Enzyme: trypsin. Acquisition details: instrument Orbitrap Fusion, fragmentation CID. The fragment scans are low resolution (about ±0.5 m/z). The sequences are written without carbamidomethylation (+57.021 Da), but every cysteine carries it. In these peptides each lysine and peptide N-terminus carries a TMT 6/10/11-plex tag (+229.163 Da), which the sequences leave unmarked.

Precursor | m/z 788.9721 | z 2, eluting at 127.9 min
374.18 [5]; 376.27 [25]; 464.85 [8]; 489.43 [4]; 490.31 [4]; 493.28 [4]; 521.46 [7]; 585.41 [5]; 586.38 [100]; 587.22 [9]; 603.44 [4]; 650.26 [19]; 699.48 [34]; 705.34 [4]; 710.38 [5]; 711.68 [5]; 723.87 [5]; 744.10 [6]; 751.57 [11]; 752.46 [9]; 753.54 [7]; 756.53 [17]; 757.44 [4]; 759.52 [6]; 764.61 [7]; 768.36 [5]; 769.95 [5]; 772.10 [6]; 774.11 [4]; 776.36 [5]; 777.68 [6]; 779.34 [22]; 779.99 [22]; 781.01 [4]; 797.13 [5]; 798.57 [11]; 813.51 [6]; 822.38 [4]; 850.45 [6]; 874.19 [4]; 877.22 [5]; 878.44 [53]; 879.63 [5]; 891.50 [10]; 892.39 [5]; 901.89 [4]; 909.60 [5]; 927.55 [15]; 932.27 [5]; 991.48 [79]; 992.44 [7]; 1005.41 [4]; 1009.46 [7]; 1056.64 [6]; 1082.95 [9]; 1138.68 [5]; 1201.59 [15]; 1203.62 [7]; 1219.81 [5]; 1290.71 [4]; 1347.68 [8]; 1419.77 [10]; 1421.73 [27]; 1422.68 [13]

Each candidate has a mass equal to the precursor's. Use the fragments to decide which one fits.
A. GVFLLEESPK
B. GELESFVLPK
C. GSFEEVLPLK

It is C, GSFEEVLPLK. Per candidate, the matched b and y ions number 4 for A, 6 for B and 16 for C.

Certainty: confident
Annotation:
* 376.27 = y1
* 489.43 = y2
* 586.38 = y3
* 699.48 = y4
* 798.57 = y5
* 927.55 = y6
* 1056.64 = y7
* 1203.62 = y8
* 1290.71 = y9
* 374.18 = b2
* 650.26 = b4
* 779.34 = b5
* 878.44 = b6
* 991.48 = b7
* 1201.59 = b9
* 909.60 = y6-H2O
* 493.28 = a3
* 850.45 = a6
* 779.99 = parent-H2O++
* 587.22 = y3 iso1
* 879.63 = b6 iso1
* 992.44 = b7 iso1